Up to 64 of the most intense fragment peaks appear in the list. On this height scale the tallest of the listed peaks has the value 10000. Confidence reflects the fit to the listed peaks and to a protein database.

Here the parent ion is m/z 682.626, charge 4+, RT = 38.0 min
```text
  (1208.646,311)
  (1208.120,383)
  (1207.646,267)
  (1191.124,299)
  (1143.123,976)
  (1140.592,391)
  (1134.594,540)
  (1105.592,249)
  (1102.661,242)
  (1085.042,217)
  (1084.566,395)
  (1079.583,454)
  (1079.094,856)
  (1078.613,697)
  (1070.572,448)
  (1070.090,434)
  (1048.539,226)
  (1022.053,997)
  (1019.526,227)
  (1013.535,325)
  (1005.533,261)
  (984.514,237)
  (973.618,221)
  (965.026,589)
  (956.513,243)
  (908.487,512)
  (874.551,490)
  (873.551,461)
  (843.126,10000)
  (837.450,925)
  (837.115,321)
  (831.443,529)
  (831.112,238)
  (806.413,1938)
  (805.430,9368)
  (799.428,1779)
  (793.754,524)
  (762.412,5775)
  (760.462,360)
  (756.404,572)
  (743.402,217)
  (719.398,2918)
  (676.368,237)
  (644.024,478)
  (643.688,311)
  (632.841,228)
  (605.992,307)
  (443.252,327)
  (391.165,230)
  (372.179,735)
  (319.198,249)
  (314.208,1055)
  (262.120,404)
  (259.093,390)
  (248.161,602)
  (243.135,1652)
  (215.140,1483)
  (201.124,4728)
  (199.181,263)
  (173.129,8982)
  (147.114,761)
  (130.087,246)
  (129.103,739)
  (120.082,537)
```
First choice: SLLEELNLEELRVQLREESQATK
Estimated confidence: 0.90
Modified residues: none; Explained intensity: 80%; Bond coverage: 10 of 22; From protein: DNA-directed RNA polymerase subunit beta' (rpoC, Q727C6); Taxon: Nitratidesulfovibrio vulgaris; Observed mass: 2726.475 Da; Residues whose order the peaks leave open: S1-L2, E9-Q20
Fragment assignments: {"y1": 147.114, "y2": 248.161, "y3": 319.198, "y15 2+": 908.487, "y15 3+": 605.992, "y16 2+": 965.026, "y16 3+": 643.688, "y17 2+": 1022.053, "y18 3+": 719.398, "y19 2+": 1143.123, "y19 3+": 762.412, "y20 2+": 1207.646, "y20 3+": 805.430, "y21 3+": 843.126, "b2": 201.124, "b3": 314.208, "b4": 443.252, "b7": 799.428, "y1-H2O": 129.103, "y1-NH3": 130.087, "y16-NH3 2+": 956.513, "y17-NH3 2+": 1013.535, "y18-NH3 2+": 1070.090, "y19-NH3 2+": 1134.594, "a2": 173.129, "int(LE-CO)": 215.140, "int(LE)": 243.135, "int(EE)": 259.093, "int(LEE)": 372.179, "y16 3+ isotope": 644.024}

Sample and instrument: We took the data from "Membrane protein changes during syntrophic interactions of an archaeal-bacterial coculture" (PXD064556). Organisms in this study: Nitratidesulfovibrio vulgaris str. Hildenborough and Methanococcus maripaludis S2. Experimental condition: material: whole cells; medium: CCMA medium, anaerobic, 37 °C; time: stationary phase. The enzyme used for digestion was trypsin. Spectra from Orbitrap Exploris 480, fragmentation method HCD.